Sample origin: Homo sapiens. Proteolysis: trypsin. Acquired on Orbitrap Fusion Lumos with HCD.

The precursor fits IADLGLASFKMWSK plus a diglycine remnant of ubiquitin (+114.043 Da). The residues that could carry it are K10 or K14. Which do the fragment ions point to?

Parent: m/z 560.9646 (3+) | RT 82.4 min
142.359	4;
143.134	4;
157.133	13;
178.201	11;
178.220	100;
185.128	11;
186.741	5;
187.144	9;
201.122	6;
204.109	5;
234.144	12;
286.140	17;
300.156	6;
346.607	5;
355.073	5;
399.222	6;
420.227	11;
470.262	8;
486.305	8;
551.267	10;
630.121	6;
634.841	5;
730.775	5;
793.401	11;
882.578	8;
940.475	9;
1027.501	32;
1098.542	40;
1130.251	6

K10 accounts for y2 at 234.144, y3 at 420.227 and y4 at 551.267, which K14 cannot do. site: K10 | peptide: IADLGLASFK[+114.0429]MWSK.

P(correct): 0.99
Annotated peaks:
157.133  a2
185.128  b2
234.144  y2
286.140  DLG internal
300.156  b3
399.222  DLGL internal
420.227  y3
470.262  b5
551.267  y4
793.401  y5
940.475  y6
1027.501  y7
1098.542  y8